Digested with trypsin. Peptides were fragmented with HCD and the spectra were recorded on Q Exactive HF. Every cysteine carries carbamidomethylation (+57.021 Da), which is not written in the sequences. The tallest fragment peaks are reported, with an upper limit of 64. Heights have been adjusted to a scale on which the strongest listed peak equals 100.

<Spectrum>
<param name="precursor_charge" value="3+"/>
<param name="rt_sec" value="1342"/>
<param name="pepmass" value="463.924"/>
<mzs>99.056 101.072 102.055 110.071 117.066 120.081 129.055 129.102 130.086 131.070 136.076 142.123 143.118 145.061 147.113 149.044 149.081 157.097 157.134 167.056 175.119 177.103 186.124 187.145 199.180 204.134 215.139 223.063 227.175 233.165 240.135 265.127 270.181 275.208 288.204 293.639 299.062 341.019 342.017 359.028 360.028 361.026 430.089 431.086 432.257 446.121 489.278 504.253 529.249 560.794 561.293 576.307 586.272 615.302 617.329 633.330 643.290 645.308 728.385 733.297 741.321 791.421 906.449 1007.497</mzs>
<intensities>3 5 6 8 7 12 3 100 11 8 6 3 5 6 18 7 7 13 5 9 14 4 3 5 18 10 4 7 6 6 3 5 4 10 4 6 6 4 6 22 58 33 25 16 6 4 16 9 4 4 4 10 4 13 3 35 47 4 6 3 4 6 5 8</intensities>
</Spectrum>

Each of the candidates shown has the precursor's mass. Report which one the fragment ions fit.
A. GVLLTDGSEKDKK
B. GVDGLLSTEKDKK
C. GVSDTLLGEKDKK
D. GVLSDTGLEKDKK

A.

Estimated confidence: very strong
Labelled peaks:
  147.113 y1+
  275.208 y2+
  791.421 y7+
  906.449 y8+
  1007.497 y9+
  504.253 y9++
  560.794 y10++
  617.329 y11++
  157.097 b2+
  270.181 b3+
  130.086 y1-NH3+
  129.102 a2+
  102.055 immonium E
  561.293 y10++ isotope